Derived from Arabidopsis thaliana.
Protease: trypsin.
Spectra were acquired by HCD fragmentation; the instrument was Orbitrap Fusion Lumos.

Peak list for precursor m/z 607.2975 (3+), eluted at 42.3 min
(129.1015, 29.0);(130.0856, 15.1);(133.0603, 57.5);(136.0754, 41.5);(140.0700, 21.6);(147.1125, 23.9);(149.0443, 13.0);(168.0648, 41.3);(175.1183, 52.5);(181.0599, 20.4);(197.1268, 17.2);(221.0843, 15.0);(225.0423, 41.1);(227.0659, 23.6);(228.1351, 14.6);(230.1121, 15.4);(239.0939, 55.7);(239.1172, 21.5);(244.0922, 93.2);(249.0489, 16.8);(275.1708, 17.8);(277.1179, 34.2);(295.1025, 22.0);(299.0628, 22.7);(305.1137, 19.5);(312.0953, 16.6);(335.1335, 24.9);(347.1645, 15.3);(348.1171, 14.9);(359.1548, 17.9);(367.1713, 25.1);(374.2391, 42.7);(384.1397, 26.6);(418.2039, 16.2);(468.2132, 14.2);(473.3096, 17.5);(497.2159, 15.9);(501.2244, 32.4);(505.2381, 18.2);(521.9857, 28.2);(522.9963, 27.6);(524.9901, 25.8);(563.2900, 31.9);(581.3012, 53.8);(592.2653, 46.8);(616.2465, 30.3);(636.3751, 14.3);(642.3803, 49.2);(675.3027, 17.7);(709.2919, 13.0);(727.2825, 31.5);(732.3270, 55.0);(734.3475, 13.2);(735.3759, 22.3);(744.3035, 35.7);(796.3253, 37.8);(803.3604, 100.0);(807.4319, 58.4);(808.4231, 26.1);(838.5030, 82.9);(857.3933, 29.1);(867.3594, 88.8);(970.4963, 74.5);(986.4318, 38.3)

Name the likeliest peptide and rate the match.
THQTLPGVEIQDC[+57.0215]GHK, 99%

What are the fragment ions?
581.3012,b5+
986.4318,y8+
744.3035,y6+
501.2244,y4+
563.2900,b5-H2O+
727.2825,y6-NH3+
616.2465,y5+
857.3933,y7+
129.1015,y1-H2O+
367.1713,b3+
147.1125,y1+
735.3759,b7+
239.1172,b2+
130.0856,y1-NH3+
468.2132,b4+

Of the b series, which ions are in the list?
b2, b3, b4, b5 and b7.

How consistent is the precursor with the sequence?
Calc. m/z 607.2967, error +1.3 ppm.

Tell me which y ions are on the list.
y1, y4, y5, y6, y7 and y8.